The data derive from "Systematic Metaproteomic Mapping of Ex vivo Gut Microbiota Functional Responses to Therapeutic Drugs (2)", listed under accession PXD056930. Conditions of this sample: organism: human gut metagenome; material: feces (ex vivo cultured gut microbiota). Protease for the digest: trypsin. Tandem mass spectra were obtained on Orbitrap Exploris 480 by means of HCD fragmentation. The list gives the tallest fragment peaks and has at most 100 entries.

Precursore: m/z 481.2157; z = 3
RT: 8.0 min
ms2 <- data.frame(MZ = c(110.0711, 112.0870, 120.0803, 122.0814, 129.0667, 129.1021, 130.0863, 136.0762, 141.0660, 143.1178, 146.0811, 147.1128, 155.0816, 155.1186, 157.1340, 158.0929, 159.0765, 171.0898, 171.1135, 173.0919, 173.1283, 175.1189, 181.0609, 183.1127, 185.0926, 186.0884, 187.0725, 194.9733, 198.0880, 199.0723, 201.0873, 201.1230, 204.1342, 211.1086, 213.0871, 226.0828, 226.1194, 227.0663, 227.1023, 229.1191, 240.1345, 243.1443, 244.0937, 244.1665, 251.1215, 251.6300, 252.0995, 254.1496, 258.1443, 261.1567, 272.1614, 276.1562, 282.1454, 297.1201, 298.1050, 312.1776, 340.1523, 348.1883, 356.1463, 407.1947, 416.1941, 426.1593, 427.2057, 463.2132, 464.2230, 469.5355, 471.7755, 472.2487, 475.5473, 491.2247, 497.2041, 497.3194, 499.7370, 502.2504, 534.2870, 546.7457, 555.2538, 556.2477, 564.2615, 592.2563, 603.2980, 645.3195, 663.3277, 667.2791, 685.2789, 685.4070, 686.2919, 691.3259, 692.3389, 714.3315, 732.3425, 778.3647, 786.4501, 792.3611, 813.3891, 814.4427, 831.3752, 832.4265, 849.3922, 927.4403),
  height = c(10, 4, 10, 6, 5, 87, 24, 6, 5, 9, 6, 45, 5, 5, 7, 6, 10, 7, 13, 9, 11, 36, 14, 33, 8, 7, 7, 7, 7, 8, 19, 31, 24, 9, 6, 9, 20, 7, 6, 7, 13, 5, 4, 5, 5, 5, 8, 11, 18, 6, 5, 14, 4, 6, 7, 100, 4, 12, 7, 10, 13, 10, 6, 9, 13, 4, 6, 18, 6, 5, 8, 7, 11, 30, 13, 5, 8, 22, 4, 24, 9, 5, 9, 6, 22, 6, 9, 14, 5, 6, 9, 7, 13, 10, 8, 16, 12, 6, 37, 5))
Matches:
  QDAEANKEEDHR - 99%
Molecular formula: C56H88N20O25; Calculated mass: 1440.6229 Da; Error: +1.6 ppm; Bond coverage: 10 of 11; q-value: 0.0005; Measured neutral mass: 1440.625 Da; Residues the ladder does not order: Q1-D2
Fragment ions: {"312.1776": "y2", "175.1189": "y1", "556.2477": "y4", "685.2789": "y5", "464.2230": "y7^2+", "499.7370": "y8^2+", "110.0711": "Imm-H", "407.1947": "y6^2+", "426.1593": "b4-H2O", "226.0828": "b2-H2O", "813.3891": "y6", "497.2041": "b5-H2O", "555.2538": "y9-H2O^2+", "227.0663": "b2-NH3", "298.1050": "b3-NH3", "475.5473": "p-NH3^3+", "427.2057": "y3", "297.1201": "b3-H2O", "158.0929": "y1-NH3", "667.2791": "y5-H2O", "927.4403": "y7", "491.2247": "y8-NH3^2+", "564.2615": "y9^2+", "244.0937": "b2", "112.0870": "Imm-R-NH3"}